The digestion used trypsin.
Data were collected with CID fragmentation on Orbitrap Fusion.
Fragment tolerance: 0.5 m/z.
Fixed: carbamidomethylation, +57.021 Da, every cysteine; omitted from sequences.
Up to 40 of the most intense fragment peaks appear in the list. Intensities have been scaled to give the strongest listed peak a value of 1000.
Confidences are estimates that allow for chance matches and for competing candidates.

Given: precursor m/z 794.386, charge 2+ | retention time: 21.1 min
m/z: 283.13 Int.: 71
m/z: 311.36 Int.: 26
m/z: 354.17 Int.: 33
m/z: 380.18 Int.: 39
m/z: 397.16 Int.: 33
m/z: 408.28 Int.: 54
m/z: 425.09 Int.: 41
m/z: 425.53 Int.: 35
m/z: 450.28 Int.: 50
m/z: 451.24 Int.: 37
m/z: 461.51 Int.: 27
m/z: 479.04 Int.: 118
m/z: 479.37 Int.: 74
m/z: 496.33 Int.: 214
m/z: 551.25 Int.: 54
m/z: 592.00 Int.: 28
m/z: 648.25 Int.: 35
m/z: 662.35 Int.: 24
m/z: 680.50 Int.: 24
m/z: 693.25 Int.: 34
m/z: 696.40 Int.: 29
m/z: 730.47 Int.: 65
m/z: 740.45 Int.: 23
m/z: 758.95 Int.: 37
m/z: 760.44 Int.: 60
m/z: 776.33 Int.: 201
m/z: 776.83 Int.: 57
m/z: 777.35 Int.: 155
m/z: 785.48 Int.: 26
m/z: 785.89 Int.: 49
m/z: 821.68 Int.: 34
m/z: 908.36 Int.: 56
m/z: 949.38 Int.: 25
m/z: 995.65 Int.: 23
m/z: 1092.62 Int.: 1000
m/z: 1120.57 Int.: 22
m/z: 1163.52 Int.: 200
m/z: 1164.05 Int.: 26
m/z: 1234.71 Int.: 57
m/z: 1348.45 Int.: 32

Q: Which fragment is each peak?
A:
* 354.17 = b4
* 397.16 = a5
* 408.28 = b5-17
* 425.09 = b5
* 450.28 = y4
* 479.04 = b6-17
* 496.33 = b6
* 551.25 = y5
* 662.35 = b8-18
* 680.50 = b8
* 693.25 = y7
* 758.95 = y16^2
* 785.48 = precursor-18^2
* 908.36 = y9
* 949.38 = b11-17
* 995.65 = y10
* 1092.62 = y11
* 1120.57 = b13-18
* 1163.52 = y12
* 1234.71 = y13

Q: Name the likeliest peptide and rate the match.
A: APANAAPSSQAATSTSR
Confidence in the match: 99%